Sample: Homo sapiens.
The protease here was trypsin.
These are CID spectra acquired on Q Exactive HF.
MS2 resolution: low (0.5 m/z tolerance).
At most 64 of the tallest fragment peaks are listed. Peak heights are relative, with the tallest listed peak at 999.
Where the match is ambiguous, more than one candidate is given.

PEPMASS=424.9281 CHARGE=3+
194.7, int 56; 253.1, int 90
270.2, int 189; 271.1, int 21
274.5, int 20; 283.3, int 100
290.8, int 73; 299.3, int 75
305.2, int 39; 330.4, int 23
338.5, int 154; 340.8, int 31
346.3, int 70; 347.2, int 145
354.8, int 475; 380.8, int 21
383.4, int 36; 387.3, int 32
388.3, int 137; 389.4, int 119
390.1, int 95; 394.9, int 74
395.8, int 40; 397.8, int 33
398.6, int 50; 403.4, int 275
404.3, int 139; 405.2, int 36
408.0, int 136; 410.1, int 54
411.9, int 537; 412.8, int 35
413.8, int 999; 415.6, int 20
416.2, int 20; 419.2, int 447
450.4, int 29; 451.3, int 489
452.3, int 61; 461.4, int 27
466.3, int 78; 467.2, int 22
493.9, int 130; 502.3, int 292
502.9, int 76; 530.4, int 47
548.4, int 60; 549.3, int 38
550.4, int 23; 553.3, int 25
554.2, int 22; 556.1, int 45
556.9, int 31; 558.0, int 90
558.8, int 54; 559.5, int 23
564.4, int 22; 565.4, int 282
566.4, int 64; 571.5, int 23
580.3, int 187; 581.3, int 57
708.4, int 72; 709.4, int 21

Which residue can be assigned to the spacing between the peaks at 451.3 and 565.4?
Taking the difference yields 114.1, in agreement with asparagine (N), residue mass 114.0.

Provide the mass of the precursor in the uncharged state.
It is 1271.762 Da, since (m/z − 1.00728) × 3 gives that value.

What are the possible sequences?
1. LRPVNQNK(+304.21) (high)

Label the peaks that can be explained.
411.9 b7++, 451.3 y1, 354.8 b6++, 419.2 precursor-H2O+++, 502.3 y6++, 565.4 y2, 270.2 b2, 580.3 b5 or y7++, 347.2 y3++, 283.3 y2++, 253.1 b2-NH3, 466.3 b4, 708.4 b6, 566.4 y2 isotope, 452.3 y1 isotope, 467.2 b4 isotope, 709.4 b6 isotope

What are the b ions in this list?
b2, b4, b6 and b7.

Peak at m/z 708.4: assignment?
Peak at m/z 708.4, assigned b6: the first 6 residues (LRPVNQ), charge 1+.

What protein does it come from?
RNA-binding protein FXR1 (FXR1, P51114), residues 112 to 119.

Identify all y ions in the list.
y1, y2, y3 and y6.